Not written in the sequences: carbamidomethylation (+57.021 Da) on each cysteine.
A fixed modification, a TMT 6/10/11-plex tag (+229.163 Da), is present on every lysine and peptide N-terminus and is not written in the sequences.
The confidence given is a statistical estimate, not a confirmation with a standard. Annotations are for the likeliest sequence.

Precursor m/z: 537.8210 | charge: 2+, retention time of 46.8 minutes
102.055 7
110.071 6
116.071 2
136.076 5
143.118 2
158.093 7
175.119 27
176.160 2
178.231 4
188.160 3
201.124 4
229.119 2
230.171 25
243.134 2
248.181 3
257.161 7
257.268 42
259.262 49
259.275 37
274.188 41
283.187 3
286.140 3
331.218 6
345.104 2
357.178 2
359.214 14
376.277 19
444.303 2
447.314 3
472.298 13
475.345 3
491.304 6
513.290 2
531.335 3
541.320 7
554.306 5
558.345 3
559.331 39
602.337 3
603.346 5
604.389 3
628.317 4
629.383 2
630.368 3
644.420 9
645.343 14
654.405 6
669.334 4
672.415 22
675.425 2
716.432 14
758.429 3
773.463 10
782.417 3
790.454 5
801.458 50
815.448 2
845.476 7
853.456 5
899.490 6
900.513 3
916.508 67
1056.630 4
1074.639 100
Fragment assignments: 175.12 [y(1) +R], 274.19 [y(2) +V], 603.35 [y(5) +SIE], 716.43 [y(6) +L], 359.21 [b(1) +E], 472.30 [b(2) +L], 559.33 [b(3) +S], 672.42 [b(4) +I], 801.46 [b(5) +E], 158.09 [y(1)-17], 257.16 [y(2)-17], 541.32 [b(3)-18], 654.41 [b(4)-18], 331.22 [a(1)], 444.30 [a(2)], 531.34 [a(3)], 644.42 [a(4)], 773.46 [a(5)], 1074.64 [prec], 102.06 [imm(E)], 230.17 [cleaved tag]
Best match: ELSIEVR
How sure: secure
Mods: only the fixed ones; Elemental formula: C44[13C]4H84N11[15N]O15; Theoretical neutral mass: 1073.6284 Da; Explained intensity: 54%; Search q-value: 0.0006; From protein: DNA ligase (ligA, O31498); Position in protein: 162-168

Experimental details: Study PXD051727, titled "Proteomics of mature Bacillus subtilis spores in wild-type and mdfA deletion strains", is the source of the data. The sample comes from Bacillus subtilis PY79. Experimental condition: strain: PY79; material: mature spores; extract: high pH reversed-phase peptide fraction; fraction: 1. Proteins were proteolysed with trypsin. Note that the instrument was Orbitrap Fusion.